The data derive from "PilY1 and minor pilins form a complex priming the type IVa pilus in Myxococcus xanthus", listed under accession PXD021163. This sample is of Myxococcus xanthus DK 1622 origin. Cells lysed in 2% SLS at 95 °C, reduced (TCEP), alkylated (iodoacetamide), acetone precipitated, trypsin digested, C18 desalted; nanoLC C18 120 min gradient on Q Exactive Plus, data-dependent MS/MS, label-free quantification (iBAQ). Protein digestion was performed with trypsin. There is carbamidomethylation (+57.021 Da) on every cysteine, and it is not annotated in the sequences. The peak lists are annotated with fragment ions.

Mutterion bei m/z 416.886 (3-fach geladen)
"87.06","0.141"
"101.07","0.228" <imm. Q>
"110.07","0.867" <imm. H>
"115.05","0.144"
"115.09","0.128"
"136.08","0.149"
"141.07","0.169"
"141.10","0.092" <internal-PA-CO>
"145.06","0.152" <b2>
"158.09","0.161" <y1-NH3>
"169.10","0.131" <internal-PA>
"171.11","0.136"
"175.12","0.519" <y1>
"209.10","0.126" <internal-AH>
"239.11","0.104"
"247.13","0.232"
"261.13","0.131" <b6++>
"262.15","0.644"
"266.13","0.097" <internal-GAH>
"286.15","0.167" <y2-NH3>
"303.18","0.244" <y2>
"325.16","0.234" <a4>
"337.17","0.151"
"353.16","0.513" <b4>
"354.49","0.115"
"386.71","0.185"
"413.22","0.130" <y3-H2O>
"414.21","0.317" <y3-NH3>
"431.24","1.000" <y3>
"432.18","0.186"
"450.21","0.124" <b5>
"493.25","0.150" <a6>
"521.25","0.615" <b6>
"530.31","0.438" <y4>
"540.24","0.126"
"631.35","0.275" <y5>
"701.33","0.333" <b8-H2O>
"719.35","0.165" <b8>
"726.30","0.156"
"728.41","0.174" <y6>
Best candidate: SGAHPAPTVQQR
Reliability: 99%
Mods: none; Elemental formula: C52H85N19O17; Calculated mass: 1247.6371 Da; Explained intensity: 73%; Bond coverage: 9 of 11; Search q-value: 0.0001; Protein's organism: Myxococcus xanthus; Measured neutral mass: 1247.636 Da; Residues whose order the peaks leave open: S1-G2, A3-H4